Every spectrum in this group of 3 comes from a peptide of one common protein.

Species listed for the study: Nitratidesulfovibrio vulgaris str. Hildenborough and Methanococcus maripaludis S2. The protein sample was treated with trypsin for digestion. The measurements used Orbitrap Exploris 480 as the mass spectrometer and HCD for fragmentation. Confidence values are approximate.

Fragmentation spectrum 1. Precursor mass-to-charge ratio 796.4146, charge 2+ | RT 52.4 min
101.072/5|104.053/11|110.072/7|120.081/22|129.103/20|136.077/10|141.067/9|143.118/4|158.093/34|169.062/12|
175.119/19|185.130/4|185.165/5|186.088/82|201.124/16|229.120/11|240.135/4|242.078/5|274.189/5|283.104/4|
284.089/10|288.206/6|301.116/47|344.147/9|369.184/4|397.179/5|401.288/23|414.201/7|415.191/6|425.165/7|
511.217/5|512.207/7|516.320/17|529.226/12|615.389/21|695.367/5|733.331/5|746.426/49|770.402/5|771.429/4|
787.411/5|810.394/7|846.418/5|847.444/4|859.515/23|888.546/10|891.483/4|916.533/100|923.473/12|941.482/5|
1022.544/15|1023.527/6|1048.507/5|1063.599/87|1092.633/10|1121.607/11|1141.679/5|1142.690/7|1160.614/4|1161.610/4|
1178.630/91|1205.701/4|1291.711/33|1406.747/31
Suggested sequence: NADLDFGLMVDLLR [99%]
Annotation: 104.053 -> imm(M), 120.081 -> imm(F), 158.093 -> a2, 169.062 -> b2-NH3, 175.119 -> y1, 186.088 -> b2, 201.124 -> int. DL-CO, 229.120 -> int. DL, 283.104 -> b3-H2O, 284.089 -> b3-NH3, 288.206 -> y2, 301.116 -> b3, 344.147 -> int. DLD, 397.179 -> b4-NH3, 401.288 -> y3, 414.201 -> b4, 511.217 -> b5-H2O, 512.207 -> b5-NH3, 516.320 -> y4, 529.226 -> b5, 615.389 -> y5, 695.367 -> y12-NH3(2+), 746.426 -> y6, 787.411 -> prec-H2O(2+), 859.515 -> y7, 916.533 -> y8, 1063.599 -> y9, 1160.614 -> y10-H2O, 1161.610 -> y10-NH3, 1178.630 -> y10, 1291.711 -> y11, 1406.747 -> y12

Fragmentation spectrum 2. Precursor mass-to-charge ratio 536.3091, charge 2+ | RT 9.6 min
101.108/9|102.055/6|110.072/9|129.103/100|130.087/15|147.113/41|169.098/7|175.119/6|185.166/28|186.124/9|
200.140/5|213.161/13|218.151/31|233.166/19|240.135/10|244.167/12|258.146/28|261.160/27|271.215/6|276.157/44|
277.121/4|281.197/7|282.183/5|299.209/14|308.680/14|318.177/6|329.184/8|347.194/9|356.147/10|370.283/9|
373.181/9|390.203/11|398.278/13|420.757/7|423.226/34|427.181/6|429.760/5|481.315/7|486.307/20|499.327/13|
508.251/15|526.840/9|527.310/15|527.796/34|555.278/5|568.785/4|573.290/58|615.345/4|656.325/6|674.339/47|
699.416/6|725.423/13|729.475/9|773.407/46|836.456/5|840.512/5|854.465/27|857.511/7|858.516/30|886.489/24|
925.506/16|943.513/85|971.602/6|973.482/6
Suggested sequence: KGIVTPEEAK [99%]
Annotation: 101.108 -> a1, 102.055 -> imm(E), 129.103 -> y1-H2O, 130.087 -> y1-NH3, 147.113 -> y1, 169.098 -> b2-NH3, 185.166 -> int. IV-CO, 186.124 -> b2, 200.140 -> y2-H2O, 213.161 -> int. IV, 218.151 -> y2, 271.215 -> a3, 281.197 -> b3-H2O, 282.183 -> b3-NH3, 299.209 -> b3, 329.184 -> y3-H2O, 347.194 -> y3, 356.147 -> int. PEE, 370.283 -> a4, 398.278 -> b4, 427.181 -> int. PEEA, 481.315 -> b5-H2O, 499.327 -> b5, 527.796 -> prec-NH3(2+), 555.278 -> y5-H2O, 573.290 -> y5, 656.325 -> y6-H2O, 674.339 -> y6, 725.423 -> b7, 773.407 -> y7, 836.456 -> b8-H2O, 854.465 -> b8, 886.489 -> y8, 925.506 -> b9, 943.513 -> y9

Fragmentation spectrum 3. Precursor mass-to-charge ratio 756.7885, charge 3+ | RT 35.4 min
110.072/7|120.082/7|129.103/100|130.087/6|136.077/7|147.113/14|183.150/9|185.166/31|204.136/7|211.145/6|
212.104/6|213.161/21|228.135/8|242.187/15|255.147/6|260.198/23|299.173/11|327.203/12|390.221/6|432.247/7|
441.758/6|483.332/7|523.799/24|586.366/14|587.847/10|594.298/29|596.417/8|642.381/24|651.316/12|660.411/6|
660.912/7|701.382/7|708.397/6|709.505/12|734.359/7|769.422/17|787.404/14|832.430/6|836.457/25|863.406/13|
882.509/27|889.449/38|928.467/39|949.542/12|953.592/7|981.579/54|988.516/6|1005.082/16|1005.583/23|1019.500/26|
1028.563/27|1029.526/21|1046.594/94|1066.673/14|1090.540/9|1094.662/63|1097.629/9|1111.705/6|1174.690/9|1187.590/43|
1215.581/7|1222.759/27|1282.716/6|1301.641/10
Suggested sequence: LLERQEIVIKPLGAYLGDLK [99%]
Annotation: 129.103 -> y1-H2O, 130.087 -> y1-NH3, 136.077 -> imm(Y), 147.113 -> y1, 183.150 -> int. PL-CO, 185.166 -> int. IV-CO, 211.145 -> int. PL, 213.161 -> int. IV, 242.187 -> y2-H2O, 260.198 -> y2, 390.221 -> y7(2+), 432.247 -> y4, 441.758 -> b7(2+), 523.799 -> y10(2+), 587.847 -> y11(2+), 660.411 -> b11(2+), 660.912 -> b11(2+) iso1, 708.397 -> y6, 769.422 -> b6, 836.457 -> y8, 882.509 -> b7, 949.542 -> y9, 981.579 -> b8, 1005.082 -> b18(2+), 1005.583 -> b18(2+) iso1, 1046.594 -> y10, 1066.673 -> a9, 1094.662 -> b9, 1174.690 -> y11, 1222.759 -> b10
Probable co-eluting peptide: KAAVILISDGEANVGMDPVTAAK (3+, m/z 757.41): 483.332 -> b5, 596.417 -> b6, 701.382 -> y7, 709.505 -> b7, 832.430 -> y8, 889.449 -> y9, 988.516 -> y10, 1097.629 -> b11

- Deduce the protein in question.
  Chemotaxis protein CheA (cheA-3, Q72AC5, Nitratidesulfovibrio vulgaris).

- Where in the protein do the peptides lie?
  NADLDFGLMVDLLR (504-517), KGIVTPEEAK (876-885), LLERQEIVIKPLGAYLGDLK (1039-1058).

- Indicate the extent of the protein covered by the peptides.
  Coverage = 44/1089 residues = 4%.